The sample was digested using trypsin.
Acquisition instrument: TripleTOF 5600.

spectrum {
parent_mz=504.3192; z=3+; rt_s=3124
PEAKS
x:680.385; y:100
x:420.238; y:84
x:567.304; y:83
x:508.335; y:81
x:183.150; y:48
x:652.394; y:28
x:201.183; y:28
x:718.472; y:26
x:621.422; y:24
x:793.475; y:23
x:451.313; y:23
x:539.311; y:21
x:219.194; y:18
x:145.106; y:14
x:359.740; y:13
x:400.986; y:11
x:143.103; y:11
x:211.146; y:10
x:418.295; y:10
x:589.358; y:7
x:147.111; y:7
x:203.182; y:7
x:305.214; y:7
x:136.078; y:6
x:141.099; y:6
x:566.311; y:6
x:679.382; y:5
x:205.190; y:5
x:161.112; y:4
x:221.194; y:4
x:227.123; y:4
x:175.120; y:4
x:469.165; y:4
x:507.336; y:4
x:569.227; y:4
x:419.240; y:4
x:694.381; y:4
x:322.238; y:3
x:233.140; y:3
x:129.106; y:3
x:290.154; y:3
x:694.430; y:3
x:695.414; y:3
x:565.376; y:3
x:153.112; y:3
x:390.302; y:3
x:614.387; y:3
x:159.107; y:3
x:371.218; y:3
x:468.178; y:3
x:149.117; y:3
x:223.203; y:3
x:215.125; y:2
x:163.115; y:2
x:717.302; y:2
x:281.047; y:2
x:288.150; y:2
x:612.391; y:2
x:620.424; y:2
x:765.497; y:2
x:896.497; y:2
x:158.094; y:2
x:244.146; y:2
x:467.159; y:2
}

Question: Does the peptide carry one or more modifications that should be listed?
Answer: Yes. Modification(s): an iTRAQ 8-plex tag on the N-terminus and an iTRAQ 8-plex tag on K8.

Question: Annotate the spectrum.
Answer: 451.313 is y1 +K[iTRAQ8plex], 508.335 is y2 +G, 621.422 is y3 +I, 718.472 is y4 +P, 359.740 is y4(2+), 420.238 is b1 +[iTRAQ8plex]-D, 567.304 is b2 +F, 680.385 is b3 +L, 793.475 is b4 +I, 539.311 is a2, 652.394 is a3

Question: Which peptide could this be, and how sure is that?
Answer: [iTRAQ8plex]-DFLIPIGK[iTRAQ8plex] 99%